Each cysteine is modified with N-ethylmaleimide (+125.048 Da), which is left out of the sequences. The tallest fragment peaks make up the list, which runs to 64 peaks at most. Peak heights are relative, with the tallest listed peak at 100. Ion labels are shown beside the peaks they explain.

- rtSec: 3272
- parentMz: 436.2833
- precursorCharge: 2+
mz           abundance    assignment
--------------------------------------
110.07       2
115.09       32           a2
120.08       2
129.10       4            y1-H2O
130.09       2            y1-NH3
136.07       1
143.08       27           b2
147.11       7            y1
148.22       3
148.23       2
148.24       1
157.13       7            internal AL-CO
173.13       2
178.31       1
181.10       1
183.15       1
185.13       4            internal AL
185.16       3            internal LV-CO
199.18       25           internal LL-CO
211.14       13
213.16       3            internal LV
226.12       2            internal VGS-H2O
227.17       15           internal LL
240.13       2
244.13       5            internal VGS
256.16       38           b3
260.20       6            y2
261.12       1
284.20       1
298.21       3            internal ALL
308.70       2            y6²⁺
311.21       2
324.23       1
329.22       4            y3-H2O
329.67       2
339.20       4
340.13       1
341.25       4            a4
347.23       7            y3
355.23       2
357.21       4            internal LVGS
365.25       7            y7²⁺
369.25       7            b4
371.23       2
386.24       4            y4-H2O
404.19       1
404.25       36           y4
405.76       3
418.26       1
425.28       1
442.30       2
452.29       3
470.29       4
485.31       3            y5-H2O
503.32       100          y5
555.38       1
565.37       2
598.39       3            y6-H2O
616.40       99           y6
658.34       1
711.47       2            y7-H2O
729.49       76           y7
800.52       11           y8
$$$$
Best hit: AALLVGSLK
Probability: 65%
Not ruled out: AALLVGSIK 35%
Observed mass: 870.552 Da

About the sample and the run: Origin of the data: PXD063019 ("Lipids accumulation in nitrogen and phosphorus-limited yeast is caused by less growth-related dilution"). Organisms in this study: Yarrowia lipolytica and Rhodotorula toruloides. Recorded for this sample: strain: IFO0880; material: cells; method: label-free data-dependent acquisition, Orbitrap Fusion Lumos. Cleavage enzyme: trypsin. Ion dissociation was performed by HCD.